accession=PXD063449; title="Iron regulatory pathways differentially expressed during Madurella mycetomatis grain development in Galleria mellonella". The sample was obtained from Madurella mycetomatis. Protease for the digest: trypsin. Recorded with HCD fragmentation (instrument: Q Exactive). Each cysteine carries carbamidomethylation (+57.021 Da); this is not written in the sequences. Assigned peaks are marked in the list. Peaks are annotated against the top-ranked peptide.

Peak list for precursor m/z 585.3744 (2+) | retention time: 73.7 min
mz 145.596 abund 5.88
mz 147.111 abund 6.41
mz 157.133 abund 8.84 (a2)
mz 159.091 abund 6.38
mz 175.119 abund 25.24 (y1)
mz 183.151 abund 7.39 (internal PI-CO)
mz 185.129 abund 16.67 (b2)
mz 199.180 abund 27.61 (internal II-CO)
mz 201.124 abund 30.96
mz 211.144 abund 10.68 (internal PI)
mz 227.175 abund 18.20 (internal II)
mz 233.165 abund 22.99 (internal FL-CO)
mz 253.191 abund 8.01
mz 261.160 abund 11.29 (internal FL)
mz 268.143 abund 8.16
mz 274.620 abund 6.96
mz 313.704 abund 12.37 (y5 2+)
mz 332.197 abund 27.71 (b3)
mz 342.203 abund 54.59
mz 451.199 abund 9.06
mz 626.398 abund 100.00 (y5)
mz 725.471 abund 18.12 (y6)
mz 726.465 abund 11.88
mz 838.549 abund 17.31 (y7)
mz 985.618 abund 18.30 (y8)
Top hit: LAFLVPIIQR (prob. 0.99)
PTMs: none
Monoisotopic mass: 1168.7332 Da
Mass error: +0.9 ppm
Bond coverage: 5 of 9
Residues whose order the peaks leave open: L1-A2, P6-Q9